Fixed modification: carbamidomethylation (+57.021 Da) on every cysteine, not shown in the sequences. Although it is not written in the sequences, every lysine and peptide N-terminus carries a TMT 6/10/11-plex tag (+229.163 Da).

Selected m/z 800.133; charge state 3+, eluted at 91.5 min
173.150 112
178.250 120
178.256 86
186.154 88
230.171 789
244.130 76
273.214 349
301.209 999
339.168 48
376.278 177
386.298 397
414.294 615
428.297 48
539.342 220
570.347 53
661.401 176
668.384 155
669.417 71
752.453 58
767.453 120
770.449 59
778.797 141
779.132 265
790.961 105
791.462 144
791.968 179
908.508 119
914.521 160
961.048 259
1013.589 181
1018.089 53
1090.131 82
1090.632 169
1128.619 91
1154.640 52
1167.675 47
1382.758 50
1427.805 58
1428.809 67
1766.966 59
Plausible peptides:
  AIPTGM(ox)PKDVFVEYK: very strong, 99%
Modifications: oxidation on M6; Molecular formula: C103[13C]12H183N20[15N]3O29S; Calculated monoisotopic mass: 2397.3586 Da; Cleavages seen: 11 of 14; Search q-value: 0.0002; Protein: Cobyrinic acid ac-diamide synthase (Dhaf_2794, B8FX99); Residues whose order the peaks leave open: P3-G5, P7-K8
Explained peaks: tag ion (230.171); a1+ (273.214); b1+ (301.209); y1+ (376.278); a2+ (386.298); b2+ (414.294); y2+ (539.342); int PKD (570.347); y3+ (668.384); b5+ (669.417); b6-CH4SO+ (752.453); y4+ (767.453); precursor-CH4SO+++ (778.797); precursor-CH4SO+++ iso1 (779.132); y9++ (791.968); y5+ (914.521); y6+ (1013.589); y7+ (1128.619)

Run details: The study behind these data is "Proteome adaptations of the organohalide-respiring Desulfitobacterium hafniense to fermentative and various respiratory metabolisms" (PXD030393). Source species: Desulfitobacterium hafniense DCB-2. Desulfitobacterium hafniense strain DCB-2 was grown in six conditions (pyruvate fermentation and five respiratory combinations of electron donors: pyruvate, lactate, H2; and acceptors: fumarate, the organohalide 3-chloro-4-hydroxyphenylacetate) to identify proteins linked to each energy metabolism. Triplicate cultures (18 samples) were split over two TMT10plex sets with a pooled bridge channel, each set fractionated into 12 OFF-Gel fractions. Proteins were subjected to digestion with trypsin. The measurements used Orbitrap Fusion Lumos as the mass spectrometer and HCD for fragmentation.